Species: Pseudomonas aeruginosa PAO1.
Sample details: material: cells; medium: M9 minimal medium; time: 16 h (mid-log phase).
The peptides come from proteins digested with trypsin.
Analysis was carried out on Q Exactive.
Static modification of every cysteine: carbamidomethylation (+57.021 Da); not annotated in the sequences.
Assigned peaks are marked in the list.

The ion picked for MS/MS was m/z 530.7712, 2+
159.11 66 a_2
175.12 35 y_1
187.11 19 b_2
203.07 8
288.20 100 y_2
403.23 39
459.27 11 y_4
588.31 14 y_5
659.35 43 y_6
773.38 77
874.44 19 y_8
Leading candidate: SVSQAEGNIR, high, 99%
PTMs: none
Explained intensity: 71%
Cleavages seen: 6 of 9
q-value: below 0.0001
Protein's organism: Pseudomonas aeruginosa
Order not shown by the fragments: S1-V2, S3-Q4, G7-N8